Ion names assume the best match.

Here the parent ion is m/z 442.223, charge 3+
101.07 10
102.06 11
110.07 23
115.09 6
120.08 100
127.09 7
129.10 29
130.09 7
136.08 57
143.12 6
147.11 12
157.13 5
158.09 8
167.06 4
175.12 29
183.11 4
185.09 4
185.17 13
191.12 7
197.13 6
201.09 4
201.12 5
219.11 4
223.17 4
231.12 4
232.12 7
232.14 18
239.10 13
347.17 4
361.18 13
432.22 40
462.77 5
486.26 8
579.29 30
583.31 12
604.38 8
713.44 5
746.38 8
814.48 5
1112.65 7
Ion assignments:
mz,ion
175.12,y1
232.14,y2
361.18,y3
432.22,y4
579.29,y5
486.26,b4
583.31,b5
158.09,y1-NH3
191.12,int. FA-CO
201.09,int. AE
219.11,int. FA
102.06,immonium E
120.08,immonium F
136.08,immonium Y
Top hit: DKLEPYFAEGR
Confidence: confident, 99%
Other candidates: none close
Monoisotopic mass: 1323.6459 Da | Observed mass: 1323.647 Da

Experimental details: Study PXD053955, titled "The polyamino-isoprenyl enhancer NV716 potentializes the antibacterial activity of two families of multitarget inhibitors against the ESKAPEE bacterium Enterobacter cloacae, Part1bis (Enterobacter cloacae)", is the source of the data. Sample: Enterobacter cloacae. Conditions of this sample: strain: ATCC 23355; material: cell lysate; extract: streptavidin enrichment of click-labelled proteins. The enzyme used for digestion was trypsin. These spectra were measured on Q Exactive Plus. Charge deconvolution was applied to those fragments whose charge was readable.